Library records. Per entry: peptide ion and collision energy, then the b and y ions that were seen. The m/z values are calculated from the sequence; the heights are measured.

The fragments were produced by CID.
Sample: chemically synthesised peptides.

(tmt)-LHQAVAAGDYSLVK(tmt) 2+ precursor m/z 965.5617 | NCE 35
1587.869   17 = y13; 1554.848   29 = b13
1455.779   8 = b12; 1450.810   18 = y12
1342.695   6 = b11; 1322.752   37 = y11
1255.663   10 = b10; 1251.715   33 = y10
1152.646   85 = y9; 1092.600   66 = b9
1081.609   43 = y8; 1010.572   52 = y7
977.573   8 = b8; 953.551   5 = y6
920.552   45 = b7; 849.514   53 = b6
838.524   100 = y5; 794.438   30 = y13++
778.477   81 = b5; 777.927   17 = b13++
728.393   2 = b12++; 679.409   58 = b4
675.460   17 = y4; 671.851   5 = b11++
661.880   3 = y11++; 628.335   3 = b10++
608.372   45 = b3; 588.428   13 = y3
576.827   1 = y9++; 546.804   7 = b9++
505.790   1 = y7++; 489.290   4 = b8++
480.313   28 = b2; 475.344   18 = y2
376.276   47 = y1; 343.254   15 = b1

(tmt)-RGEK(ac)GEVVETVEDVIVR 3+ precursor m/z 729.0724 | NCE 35
1257.705   9 = y11; 1255.684   2 = b9
1158.636   7 = y10; 1059.568   43 = y9
1027.573   7 = b7; 956.515   20 = b15++
930.525   24 = y8; 900.473   28 = y16++
850.439   100 = b13++; 829.478   5 = y7
792.925   7 = b12++; 722.388   4 = y13++
678.870   45 = b10++; 629.356   28 = y11++
628.346   26 = b9++; 601.367   23 = y5
579.822   4 = y10++; 563.825   13 = b8++
514.290   35 = b7++; 486.340   59 = y4
465.766   20 = y8++; 464.756   48 = b6++
443.293   24 = b2; 400.235   20 = b5++
387.271   3 = y3; 371.724   8 = b4++
274.187   10 = y2

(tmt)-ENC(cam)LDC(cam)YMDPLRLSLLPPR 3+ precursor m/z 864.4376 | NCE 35
1430.559   44 = b9; 1315.532   3 = b8
1209.097   3 = b18++; 1184.491   4 = b7
1161.747   6 = y10; 1117.050   7 = y18++
1112.044   21 = b16++; 1060.028   3 = y17++
1055.502   9 = b15++; 1021.428   4 = b6
998.960   5 = b14++; 980.013   1 = y16++
955.444   2 = b13++; 923.471   3 = y15++
898.902   2 = b12++; 865.958   2 = y14++
795.509   12 = y7; 785.942   1 = y13++
746.370   6 = b4; 704.411   1 = y12++
682.425   7 = y6; 633.286   5 = b3
595.393   3 = y5; 581.377   100 = y10++
482.309   2 = y4; 476.309   2 = y8++
473.256   2 = b2; 369.224   7 = y3
359.213   3 = b1

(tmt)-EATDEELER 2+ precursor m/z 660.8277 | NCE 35
1146.536   47 = b8; 1017.494   21 = b7
962.443   21 = y8; 904.410   54 = b6
891.405   9 = y7; 790.358   6 = y6
775.367   28 = b5; 675.331   69 = y5
646.325   100 = b4; 546.288   23 = y4
531.298   8 = b3; 430.250   10 = b2
417.246   28 = y3; 359.213   15 = b1
304.162   1 = y2

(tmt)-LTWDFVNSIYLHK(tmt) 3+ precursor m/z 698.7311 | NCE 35
1581.851   7 = b11; 1468.767   5 = b10
1305.704   7 = b9; 1192.620   12 = b8
1105.588   8 = b7; 1103.641   4 = y7
991.545   29 = b6; 989.598   4 = y6
902.566   7 = y5; 892.477   40 = b5
876.470   8 = y12++; 859.959   20 = b12++
825.946   3 = y11++; 789.482   72 = y4
745.408   32 = b4; 732.906   2 = y10++
675.393   24 = y9++; 630.381   11 = b3
626.419   47 = y3; 601.858   4 = y8++
552.324   10 = y7++; 513.335   100 = y2
495.303   11 = y6++; 451.787   5 = y5++
444.302   4 = b2; 395.245   17 = y4++
376.276   55 = y1; 343.254   6 = b1
313.713   8 = y3++; 257.171   20 = y2++

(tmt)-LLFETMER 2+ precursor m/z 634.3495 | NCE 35
1093.580   66 = b7; 964.538   30 = b6
925.445   74 = y7; 833.497   52 = b5
812.361   44 = y6; 732.449   100 = b4
665.292   13 = y5; 603.407   37 = b3
536.250   96 = y4; 456.338   45 = b2
435.202   8 = y3; 343.254   54 = b1
304.162   3 = y2

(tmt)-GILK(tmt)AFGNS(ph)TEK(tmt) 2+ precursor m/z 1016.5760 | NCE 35
1656.876   16 = b11; 1632.876   6 = y10
1519.792   9 = y9; 1426.786   2 = b9
1259.788   36 = b8; 1162.534   33 = y8
1145.745   22 = b7; 1091.497   27 = y7
1088.723   66 = b6; 944.429   48 = y6
941.655   81 = b5; 887.407   18 = y5
873.484   17 = y11++; 870.618   100 = b4
828.942   21 = b11++; 816.942   7 = y10++
773.364   11 = y4; 764.420   1 = b10++
760.400   7 = y9++; 713.897   2 = b9++
630.397   5 = b8++; 606.366   62 = y3
581.771   1 = y8++; 573.376   2 = b7++
546.252   2 = y7++; 544.865   3 = b6++
513.360   17 = b3; 505.318   16 = y2
400.276   13 = b2; 376.276   44 = y1
287.192   1 = b1

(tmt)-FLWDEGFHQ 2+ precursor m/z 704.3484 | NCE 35
1261.620   6 = b8; 1124.561   63 = b7
1031.458   4 = y8; 977.493   16 = b6
920.472   19 = b5; 918.374   5 = y7
791.429   58 = b4; 732.295   3 = y6
676.402   34 = b3; 631.314   100 = b8++
617.268   64 = y5; 516.233   3 = y8++
490.323   12 = b2; 488.225   12 = y4
459.691   1 = y7++; 431.204   2 = y3
377.239   6 = b1; 284.135   12 = y2